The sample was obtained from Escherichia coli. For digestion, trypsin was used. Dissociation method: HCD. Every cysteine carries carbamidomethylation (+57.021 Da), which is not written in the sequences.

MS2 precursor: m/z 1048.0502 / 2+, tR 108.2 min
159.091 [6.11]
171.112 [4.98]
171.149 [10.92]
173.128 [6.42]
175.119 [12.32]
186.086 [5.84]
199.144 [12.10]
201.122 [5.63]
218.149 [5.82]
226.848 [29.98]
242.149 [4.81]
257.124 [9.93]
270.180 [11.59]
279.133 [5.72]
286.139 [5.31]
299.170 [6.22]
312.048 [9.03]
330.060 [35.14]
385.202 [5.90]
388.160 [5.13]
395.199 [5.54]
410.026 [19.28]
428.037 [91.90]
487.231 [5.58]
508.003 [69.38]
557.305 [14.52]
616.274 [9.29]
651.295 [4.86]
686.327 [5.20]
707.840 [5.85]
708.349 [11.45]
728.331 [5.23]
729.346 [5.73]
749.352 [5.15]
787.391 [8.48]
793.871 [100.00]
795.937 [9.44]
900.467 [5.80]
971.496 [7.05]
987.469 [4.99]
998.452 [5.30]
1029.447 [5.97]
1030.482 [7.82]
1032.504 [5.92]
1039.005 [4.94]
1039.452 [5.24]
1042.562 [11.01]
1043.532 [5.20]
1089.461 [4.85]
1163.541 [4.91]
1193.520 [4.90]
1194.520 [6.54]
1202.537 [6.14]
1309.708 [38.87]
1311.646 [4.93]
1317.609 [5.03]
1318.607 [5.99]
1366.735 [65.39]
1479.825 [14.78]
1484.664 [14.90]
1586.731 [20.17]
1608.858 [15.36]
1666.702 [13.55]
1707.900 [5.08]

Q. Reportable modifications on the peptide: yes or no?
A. The answer is no.

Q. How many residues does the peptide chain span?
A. Length: 21 residues.

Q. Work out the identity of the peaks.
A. 175.12 = y(1), 557.31 = y(5), 787.39 = y(7), 900.47 = y(8), 1042.56 = y(10), 1309.71 = y(13), 1366.74 = y(14), 1479.83 = y(15), 1608.86 = y(16), 1707.90 = y(17), 186.09 = b(2), 257.12 = b(3), 388.16 = b(4), 487.23 = b(5), 616.27 = b(6), 729.35 = b(7), 795.94 = y(16)-H2O^2, 242.15 = internal-GLA, 286.14 = internal-VGE

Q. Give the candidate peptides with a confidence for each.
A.
#1 GQAMVEIGPGLAALTEPVGER (secure, 99%)

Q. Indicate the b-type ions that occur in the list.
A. b2, b3, b4, b5, b6 and b7.

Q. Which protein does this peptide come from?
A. Ribosomal RNA small subunit methyltransferase A (rsmA, Q8XA14), residues 38 to 58.

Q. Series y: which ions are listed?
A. y1, y5, y7, y8, y10, y13, y14, y15, y16 and y17.